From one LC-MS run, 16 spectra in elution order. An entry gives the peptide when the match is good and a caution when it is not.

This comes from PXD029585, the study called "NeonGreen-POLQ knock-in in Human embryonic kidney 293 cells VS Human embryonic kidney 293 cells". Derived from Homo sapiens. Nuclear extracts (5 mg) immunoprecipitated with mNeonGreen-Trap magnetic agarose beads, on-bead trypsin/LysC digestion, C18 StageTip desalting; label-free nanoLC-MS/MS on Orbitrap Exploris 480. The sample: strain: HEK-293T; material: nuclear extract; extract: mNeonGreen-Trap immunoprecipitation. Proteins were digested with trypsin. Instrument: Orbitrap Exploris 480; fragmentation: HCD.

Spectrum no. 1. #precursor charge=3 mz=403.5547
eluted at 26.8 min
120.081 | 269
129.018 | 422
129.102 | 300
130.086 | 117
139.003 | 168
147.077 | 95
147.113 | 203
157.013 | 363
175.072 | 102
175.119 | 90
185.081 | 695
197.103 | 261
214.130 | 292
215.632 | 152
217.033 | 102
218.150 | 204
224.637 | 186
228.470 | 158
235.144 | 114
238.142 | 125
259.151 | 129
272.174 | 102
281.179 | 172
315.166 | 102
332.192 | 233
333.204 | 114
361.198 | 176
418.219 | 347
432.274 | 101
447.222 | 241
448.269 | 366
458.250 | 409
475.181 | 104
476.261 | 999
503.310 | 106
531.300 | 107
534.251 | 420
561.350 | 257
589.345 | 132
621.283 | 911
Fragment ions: 175.119: y1 +R, 458.250: y8(2+)
Likeliest peptide: HRNLDADLVR
Probability: 25%

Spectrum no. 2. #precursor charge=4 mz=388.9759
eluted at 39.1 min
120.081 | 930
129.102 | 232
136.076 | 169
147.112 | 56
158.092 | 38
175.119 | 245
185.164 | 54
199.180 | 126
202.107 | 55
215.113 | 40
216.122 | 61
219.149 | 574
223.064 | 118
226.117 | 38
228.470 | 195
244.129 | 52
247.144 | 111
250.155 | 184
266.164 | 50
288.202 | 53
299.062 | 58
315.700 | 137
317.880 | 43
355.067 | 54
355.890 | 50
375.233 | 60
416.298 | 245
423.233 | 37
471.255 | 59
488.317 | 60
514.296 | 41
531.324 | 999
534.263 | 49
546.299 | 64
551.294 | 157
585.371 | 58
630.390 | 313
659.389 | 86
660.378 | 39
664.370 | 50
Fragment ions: 175.119: y1 +R, 546.299: y4 +NEK, 659.389: y5 +I, 244.129: b2 +DK, 471.255: b4 +NL, 158.092: y1-NH3, 226.117: b2-H2O
Likeliest peptide: DKNLPNVIINEKR
Probability: 90%
Modifications: none; Matched intensity: 10%; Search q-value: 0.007

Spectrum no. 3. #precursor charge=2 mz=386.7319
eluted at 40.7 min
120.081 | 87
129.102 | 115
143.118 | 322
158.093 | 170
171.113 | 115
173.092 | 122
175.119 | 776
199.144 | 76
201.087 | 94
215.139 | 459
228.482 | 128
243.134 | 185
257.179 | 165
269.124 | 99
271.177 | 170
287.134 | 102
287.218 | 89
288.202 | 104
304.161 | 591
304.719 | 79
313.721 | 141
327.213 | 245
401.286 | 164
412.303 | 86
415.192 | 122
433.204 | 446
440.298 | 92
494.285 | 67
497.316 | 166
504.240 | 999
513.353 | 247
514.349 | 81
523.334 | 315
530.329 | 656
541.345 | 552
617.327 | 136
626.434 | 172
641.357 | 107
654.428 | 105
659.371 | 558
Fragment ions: none
Likeliest peptide: none found
Some peaks fit a peptide that may have been co-isolated: GIRLTIAEER/3 at m/z 386.56, with 171.113: b2, 175.119: y1, 304.161: y2, 327.213: b3, 433.204: y3, 440.298: b4, 504.240: y4, 541.345: b5, 617.327: y5, 654.428: b6

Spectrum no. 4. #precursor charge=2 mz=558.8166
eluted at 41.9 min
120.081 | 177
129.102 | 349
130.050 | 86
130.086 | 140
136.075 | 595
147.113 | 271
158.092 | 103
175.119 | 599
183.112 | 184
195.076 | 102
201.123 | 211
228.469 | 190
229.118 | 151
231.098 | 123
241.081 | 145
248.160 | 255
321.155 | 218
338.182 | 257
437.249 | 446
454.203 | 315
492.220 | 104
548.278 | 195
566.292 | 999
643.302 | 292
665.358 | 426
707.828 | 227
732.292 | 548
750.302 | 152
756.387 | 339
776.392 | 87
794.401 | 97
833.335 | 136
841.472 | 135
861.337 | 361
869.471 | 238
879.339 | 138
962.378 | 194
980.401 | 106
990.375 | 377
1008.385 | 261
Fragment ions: 147.113: y1 +K, 248.160: y2 +T, 643.302: b5, 756.387: b6 +I, 869.471: b7 +L, 129.102: y1-H2O, 130.086: y1-NH3, 841.472: a7
Likeliest peptide: DREIEILTK
Probability: 75%
Apparently also in the isolation window: EEGRYDEEVEVYR/3 at m/z 558.25, with 175.119: y1, 338.182: y2, 437.249: y3, 566.292: y4, 665.358: y5, 750.302: b6, 794.401: y6, 1008.385: b8

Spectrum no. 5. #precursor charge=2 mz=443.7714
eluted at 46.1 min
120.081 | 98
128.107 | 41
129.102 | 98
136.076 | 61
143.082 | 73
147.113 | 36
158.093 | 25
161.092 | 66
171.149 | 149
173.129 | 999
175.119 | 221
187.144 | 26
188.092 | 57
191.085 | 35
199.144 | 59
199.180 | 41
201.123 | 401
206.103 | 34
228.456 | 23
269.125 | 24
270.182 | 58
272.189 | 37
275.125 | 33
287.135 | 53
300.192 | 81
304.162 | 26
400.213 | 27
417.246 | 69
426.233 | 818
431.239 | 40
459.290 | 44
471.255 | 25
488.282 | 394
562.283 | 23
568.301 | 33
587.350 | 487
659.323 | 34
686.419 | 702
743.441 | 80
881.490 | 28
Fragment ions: none
Likeliest peptide: unidentified

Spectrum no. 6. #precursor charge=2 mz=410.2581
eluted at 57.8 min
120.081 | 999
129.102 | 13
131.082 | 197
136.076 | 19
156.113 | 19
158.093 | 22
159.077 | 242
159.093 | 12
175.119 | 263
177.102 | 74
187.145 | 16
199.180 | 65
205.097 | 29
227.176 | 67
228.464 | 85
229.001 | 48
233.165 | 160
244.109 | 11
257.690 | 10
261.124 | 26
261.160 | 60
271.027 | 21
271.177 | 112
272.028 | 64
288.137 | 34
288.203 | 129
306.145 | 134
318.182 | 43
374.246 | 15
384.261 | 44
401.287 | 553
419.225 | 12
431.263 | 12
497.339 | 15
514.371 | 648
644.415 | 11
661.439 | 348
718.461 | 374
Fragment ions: none
Likeliest peptide: unassigned

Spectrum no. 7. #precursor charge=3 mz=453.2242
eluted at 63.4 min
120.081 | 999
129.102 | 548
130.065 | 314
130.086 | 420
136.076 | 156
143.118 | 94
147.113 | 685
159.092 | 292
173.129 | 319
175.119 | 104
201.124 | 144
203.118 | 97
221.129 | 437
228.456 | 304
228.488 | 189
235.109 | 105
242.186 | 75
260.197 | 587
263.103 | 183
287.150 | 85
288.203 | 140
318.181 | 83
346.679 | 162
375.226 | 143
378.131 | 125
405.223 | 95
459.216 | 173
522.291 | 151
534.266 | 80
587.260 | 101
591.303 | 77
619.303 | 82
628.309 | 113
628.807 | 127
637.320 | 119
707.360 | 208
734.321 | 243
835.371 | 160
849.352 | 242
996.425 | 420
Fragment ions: none
Likeliest peptide: not identified
Some peaks fit a peptide that may have been co-isolated: TFREWDFDLK/3 at m/z 452.89, with 147.113: y1, 260.197: y2, 375.226: y3, 405.223: b3, 522.291: y4, 534.266: b4, 637.320: y5, 835.371: b6

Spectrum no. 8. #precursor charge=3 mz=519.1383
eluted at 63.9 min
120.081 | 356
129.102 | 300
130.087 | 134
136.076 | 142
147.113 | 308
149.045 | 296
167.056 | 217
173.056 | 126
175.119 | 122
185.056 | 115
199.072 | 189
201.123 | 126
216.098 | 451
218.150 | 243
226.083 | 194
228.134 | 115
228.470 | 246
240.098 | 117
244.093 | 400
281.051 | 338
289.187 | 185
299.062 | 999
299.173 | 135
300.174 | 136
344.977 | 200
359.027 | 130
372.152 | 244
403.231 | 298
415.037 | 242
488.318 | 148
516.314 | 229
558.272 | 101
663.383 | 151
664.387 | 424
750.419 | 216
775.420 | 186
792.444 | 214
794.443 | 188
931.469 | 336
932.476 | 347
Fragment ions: none
Likeliest peptide: no confident match

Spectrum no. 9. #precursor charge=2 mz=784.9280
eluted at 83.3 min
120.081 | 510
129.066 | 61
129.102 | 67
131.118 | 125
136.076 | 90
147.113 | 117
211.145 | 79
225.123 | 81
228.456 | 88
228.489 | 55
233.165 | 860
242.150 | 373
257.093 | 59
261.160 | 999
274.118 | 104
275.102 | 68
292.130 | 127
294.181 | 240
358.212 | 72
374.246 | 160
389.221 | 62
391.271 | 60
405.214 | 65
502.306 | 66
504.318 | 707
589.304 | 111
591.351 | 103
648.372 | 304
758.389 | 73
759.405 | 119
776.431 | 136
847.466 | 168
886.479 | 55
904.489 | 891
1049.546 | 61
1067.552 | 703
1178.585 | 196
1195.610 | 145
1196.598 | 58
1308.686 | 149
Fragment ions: none
Likeliest peptide: no reliable match

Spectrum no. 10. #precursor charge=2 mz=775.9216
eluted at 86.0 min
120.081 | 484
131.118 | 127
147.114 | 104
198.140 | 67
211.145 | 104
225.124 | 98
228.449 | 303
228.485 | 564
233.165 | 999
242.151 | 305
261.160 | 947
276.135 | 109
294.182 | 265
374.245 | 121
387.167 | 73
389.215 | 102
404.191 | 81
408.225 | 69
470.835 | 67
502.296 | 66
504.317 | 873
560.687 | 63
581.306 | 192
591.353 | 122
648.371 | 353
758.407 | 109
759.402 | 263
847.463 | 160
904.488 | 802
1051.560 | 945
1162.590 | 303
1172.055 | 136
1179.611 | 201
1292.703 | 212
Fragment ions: none
Likeliest peptide: unassigned

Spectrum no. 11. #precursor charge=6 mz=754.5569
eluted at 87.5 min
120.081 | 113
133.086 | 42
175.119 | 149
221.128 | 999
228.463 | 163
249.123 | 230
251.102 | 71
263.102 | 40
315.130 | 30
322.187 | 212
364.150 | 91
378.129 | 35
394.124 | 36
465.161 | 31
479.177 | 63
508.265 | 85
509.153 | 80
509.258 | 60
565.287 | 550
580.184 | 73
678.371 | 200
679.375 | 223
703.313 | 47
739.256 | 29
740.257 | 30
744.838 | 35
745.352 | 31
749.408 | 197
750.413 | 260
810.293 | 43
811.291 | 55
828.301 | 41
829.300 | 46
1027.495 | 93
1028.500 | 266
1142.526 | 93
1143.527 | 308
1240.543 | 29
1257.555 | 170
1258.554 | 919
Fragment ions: none
Likeliest peptide: unassigned

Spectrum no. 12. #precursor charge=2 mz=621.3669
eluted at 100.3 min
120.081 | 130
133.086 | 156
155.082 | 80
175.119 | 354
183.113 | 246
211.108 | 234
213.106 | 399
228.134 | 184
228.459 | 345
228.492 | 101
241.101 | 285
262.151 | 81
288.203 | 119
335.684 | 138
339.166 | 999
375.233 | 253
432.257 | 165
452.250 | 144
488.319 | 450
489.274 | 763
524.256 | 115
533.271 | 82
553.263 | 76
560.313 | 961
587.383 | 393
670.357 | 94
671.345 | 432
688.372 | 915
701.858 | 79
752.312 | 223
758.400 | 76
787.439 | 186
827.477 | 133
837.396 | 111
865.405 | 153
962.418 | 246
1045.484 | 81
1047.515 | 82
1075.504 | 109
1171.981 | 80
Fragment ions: none
Likeliest peptide: unidentified

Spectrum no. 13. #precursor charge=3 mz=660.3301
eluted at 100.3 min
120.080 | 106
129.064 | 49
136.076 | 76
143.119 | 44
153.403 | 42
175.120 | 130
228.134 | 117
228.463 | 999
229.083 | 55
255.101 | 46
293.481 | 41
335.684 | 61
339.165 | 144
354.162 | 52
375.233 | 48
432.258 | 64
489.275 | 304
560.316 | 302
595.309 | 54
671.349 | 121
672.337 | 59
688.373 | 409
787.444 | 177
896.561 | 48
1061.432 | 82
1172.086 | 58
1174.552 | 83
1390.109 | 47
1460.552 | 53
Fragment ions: none
Likeliest peptide: unassigned

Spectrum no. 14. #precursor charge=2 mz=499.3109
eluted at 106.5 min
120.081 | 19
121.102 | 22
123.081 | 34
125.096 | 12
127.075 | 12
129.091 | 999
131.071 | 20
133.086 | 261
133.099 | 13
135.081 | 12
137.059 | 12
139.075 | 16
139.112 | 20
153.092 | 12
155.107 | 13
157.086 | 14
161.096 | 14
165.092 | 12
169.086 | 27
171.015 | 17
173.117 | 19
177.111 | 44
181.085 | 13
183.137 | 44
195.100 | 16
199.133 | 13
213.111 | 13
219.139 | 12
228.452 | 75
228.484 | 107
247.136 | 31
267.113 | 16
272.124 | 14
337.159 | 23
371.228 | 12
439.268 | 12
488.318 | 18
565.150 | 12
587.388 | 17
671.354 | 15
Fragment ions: 488.318: y4, 587.388: y5 +V
Likeliest peptide: NAKPVSILR
Probability: 50%

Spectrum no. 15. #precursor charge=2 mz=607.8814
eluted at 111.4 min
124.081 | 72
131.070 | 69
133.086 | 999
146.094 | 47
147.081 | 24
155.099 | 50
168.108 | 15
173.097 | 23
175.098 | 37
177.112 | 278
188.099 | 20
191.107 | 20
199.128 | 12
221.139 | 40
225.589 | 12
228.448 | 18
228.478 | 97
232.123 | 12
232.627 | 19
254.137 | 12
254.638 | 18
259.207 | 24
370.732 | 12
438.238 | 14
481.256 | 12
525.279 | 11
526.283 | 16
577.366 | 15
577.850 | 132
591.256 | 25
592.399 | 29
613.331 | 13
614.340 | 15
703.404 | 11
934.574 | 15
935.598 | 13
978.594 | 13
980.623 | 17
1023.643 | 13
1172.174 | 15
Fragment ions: none
Likeliest peptide: no reliable match

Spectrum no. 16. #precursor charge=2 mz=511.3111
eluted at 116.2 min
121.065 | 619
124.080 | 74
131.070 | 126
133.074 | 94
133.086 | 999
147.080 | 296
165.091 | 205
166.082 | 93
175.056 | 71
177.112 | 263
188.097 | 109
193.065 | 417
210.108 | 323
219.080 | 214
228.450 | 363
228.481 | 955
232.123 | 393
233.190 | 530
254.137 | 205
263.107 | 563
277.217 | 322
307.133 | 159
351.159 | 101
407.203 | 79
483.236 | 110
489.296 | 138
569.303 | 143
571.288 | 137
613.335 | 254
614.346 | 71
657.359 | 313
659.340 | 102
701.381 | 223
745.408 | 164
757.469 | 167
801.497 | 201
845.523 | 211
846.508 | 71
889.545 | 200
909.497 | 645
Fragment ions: none
Likeliest peptide: no peptide assigned